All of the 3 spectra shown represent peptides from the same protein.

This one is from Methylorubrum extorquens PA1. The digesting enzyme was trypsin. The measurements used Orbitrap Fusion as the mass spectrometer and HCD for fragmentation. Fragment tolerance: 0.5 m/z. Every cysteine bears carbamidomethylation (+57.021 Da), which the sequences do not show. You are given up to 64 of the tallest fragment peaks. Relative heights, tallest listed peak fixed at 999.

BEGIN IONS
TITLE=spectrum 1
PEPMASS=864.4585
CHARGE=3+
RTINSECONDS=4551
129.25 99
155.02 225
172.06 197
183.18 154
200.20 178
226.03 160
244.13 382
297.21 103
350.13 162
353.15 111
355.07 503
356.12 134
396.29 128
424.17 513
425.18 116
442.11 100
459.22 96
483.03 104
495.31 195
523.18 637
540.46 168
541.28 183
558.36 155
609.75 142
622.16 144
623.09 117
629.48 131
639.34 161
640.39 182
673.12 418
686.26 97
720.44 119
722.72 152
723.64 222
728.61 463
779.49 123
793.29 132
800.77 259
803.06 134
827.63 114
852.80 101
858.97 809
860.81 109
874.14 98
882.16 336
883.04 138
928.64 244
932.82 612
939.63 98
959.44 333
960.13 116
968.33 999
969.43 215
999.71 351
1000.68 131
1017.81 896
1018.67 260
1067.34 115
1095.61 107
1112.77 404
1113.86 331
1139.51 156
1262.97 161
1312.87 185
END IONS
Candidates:
* QADGSVVATYGETTVLATVVAGKEPK: 99%
Labelled peaks: y19^2 = 968.33, y20^2 or b21^2 = 1017.81, y18^2 or b19^2 = 932.82, y7 = 728.61, y11 = 1112.77, y2 = 244.13, y10 = 999.71, y17^2 = 882.16, y11 iso1 = 1113.86, y16^2 = 800.77, y9 = 928.64, y13 = 1312.87, b6-NH3 = 541.28, b13^2 or b7-NH3 = 640.39, b2 = 200.20, b7-H2O = 639.34, y23^2 = 1139.51, b6 or y5 = 558.36, b2-NH3 = 183.18, y6 = 629.48, y10 iso1 = 1000.68, y21^2 = 1067.34, y8 = 827.63, b3-H2O = 297.21, y1-H2O = 129.25, b18-H2O^2 = 874.14, b5 = 459.22

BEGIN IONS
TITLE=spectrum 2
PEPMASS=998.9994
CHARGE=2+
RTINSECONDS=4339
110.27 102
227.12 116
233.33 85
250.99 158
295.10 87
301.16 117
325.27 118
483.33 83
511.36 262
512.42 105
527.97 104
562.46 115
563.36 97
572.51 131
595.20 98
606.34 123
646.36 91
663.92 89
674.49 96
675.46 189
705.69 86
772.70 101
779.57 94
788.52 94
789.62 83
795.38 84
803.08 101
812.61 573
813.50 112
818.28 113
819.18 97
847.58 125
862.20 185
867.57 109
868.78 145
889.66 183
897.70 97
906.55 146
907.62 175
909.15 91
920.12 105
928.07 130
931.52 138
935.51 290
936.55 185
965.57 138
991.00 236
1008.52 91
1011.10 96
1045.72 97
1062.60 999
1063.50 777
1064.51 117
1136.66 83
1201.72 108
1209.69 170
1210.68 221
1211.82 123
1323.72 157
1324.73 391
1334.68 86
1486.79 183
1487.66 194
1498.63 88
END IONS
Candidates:
* FLLHYNFPPYSVGETGR: 99%
Labelled peaks: y10 = 1062.60, y10 iso1 = 1063.50, y14^2 = 812.61, b7 = 935.51, b4 = 511.36, y13 iso1 = 1487.66, b7 iso1 = 936.55, y13 = 1486.79, a7 = 907.62, y11 = 1209.69, y12 = 1323.72, y9 = 965.57, b4 iso1 = 512.42, imm. H = 110.27, b5 = 674.49, b6 = 788.52, a5 = 646.36, a2 = 233.33, y9^2 or a4 = 483.33

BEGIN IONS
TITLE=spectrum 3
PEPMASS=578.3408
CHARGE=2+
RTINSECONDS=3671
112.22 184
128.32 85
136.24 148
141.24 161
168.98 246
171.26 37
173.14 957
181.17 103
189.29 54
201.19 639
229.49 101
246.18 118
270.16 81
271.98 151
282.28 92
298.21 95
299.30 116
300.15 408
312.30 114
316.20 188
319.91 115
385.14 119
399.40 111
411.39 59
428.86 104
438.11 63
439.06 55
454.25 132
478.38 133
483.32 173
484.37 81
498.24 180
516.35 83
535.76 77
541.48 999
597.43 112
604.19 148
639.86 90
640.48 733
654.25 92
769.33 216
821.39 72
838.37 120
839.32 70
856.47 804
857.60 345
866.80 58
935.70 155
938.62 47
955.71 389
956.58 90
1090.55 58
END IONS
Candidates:
* SIVSEVGVLPR: 99%
Labelled peaks: y5 = 541.48, a2 = 173.14, y8 = 856.47, y6 = 640.48, b2 = 201.19, b3 = 300.15, y9 = 955.71, y8 iso1 = 857.60, y7 = 769.33, b5-H2O = 498.24, y9^2 = 478.38, y8-H2O = 838.37, y3 = 385.14, b6-H2O = 597.43, y8^2 = 428.86, b3-H2O = 282.28, b7-H2O = 654.25, y9 iso1 = 956.58, b5 = 516.35, y8-H2O iso1 = 839.32, y9-NH3 = 938.62

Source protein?
Polyribonucleotide nucleotidyltransferase (pnp, A9W8P8).

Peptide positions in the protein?
QADGSVVATYGETTVLATVVAGKEPK (26-51), SIVSEVGVLPR (327-337), FLLHYNFPPYSVGETGR (377-393).

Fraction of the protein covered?
54 of 745 residues covered (7%).